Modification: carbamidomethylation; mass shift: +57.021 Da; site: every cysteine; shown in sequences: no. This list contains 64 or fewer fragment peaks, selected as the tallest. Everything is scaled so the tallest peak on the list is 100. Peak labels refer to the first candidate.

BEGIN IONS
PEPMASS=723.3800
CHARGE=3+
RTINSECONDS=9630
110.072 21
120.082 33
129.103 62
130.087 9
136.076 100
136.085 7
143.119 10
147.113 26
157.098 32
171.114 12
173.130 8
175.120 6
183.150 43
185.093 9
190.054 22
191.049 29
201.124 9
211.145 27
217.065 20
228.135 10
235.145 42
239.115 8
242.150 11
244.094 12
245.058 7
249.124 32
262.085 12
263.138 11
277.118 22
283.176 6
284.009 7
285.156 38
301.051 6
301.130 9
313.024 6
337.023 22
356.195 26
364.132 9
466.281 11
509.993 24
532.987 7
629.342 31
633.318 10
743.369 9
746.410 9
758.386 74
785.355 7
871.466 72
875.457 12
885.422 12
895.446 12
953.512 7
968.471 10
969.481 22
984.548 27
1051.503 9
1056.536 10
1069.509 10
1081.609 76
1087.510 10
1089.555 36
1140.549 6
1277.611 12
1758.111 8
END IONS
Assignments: 110.07 immonium H, 129.10 a1, 130.09 y1-NH3, 136.08 immonium Y, 147.11 y1, 157.10 b1, 183.15 internal-PL-CO, 211.15 internal-PL, 239.12 internal-HT, 285.16 b2, 301.13 internal-YH, 356.20 b3, 466.28 y3, 629.34 y4, 758.39 y5, 871.47 y6, 885.42 b7, 968.47 b8-H2O, 984.55 y7, 1069.51 b9-H2O, 1081.61 y8, 1087.51 b9
Best match: (+43.01)-LQAYHTQTTPLIEYYRK
Conf.: 0.99
Modifications: carbamylation on the N-terminus; Molecular formula: C99H150N26O29; Calculated mass: 2167.1062 Da; Precursor mass error: +5.5 ppm; Protein match: Adenylate kinase 2, mitochondrial (AK2, P54819); Position in protein: 187-203; Organism: Homo sapiens; Measured neutral mass: 2167.118 Da; Order not fixed by the main ion series: Y4-Q7, Y15-R16

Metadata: The biological source of the sample is Homo sapiens. For digestion, trypsin was used. The fragments were produced by HCD.